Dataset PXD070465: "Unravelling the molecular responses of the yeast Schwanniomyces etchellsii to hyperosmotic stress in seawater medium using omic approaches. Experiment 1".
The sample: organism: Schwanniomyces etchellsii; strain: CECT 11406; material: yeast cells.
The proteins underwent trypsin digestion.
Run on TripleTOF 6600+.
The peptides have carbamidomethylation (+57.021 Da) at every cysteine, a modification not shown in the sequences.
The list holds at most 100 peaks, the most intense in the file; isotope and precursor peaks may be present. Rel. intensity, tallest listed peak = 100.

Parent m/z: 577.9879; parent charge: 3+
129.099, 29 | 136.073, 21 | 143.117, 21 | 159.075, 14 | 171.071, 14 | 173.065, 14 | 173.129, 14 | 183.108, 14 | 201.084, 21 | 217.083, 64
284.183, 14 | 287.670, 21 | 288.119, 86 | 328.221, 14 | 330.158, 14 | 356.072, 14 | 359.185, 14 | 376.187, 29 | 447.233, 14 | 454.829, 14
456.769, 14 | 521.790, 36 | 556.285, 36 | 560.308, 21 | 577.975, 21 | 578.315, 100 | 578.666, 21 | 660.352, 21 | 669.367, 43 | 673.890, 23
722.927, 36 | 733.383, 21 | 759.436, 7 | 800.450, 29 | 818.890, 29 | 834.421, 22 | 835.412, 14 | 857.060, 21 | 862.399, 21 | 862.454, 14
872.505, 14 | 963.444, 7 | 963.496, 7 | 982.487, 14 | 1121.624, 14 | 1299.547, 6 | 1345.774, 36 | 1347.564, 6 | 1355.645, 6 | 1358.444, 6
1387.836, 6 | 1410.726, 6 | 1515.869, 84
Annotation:
y6: 733.38
y7 +T: 834.42
y10^2 +TAI: 560.31
y12 +II: 1345.77
y13^2 +V: 722.93
y14 +A: 1515.87
b2 +TD: 217.08
b3 +A: 288.12
internal IIT: 328.22
Peptide matches:
1. TDAVIITAITNQDKTK, probable, 90%
Error: +0.3 ppm; Matched intensity: 31%; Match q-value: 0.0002; Observed mass: 1730.942 Da